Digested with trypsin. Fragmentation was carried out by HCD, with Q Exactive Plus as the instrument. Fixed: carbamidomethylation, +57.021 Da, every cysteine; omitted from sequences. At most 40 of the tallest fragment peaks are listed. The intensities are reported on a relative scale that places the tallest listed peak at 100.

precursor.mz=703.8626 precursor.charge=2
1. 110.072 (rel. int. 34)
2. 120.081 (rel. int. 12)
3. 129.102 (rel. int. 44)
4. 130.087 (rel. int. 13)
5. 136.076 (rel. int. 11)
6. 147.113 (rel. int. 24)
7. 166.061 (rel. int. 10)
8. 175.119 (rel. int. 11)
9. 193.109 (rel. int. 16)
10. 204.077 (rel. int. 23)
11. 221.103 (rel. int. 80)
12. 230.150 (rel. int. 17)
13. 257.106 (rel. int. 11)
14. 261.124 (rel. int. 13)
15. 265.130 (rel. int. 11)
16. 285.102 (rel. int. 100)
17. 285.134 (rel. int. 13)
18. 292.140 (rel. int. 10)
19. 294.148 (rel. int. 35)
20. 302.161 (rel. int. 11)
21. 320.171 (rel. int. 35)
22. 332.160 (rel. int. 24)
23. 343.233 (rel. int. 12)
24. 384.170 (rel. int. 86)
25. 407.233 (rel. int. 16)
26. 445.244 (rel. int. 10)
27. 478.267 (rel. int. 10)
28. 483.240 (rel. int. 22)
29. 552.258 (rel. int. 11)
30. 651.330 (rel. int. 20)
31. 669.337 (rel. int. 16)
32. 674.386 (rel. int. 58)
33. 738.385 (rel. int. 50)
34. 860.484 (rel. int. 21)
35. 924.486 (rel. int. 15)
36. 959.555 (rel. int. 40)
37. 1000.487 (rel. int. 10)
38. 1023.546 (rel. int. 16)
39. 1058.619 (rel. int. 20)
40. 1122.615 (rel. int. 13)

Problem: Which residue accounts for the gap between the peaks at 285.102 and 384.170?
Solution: Measured gap 99.068 versus residue mass 99.068: a match to valine (V).

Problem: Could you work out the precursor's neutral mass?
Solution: Result 1405.711 Da; calc: (m/z − 1.00728) × 2.

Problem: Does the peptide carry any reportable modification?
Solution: Yes; oxidation on M1 and oxidation on M11.

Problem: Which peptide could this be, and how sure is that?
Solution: {"M(+15.99)HVVSVPYALM(+15.99)K": "99%"}

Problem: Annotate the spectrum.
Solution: 285.10 b2, 384.17 b3, 221.10 b2-CH4SO, 674.39 y6-CH4SO, 738.39 y6, 129.10 y1-H2O, 959.56 y9-CH4SO, 294.15 y2, 320.17 b3-CH4SO, 110.07 immonium H, 332.16 internal-PYA, 147.11 y1, 483.24 b4, 860.48 y8-CH4SO, 1058.62 y10-CH4SO, 651.33 b6-H2O, 230.15 y2-CH4SO, 669.34 b6, 1023.55 y9, 407.23 y3, 924.49 y8, 130.09 y1-NH3, 1122.62 y10, 261.12 internal-PY, 343.23 y3-CH4SO, 257.11 a2, 552.26 b5-H2O, 136.08 immonium Y, 1000.49 b9, 478.27 y4, 445.24 internal-PYAL

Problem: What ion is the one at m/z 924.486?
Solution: m/z 924.486 is identified as y8, representing the last 8 residues (SVPYALMK), charge 1+.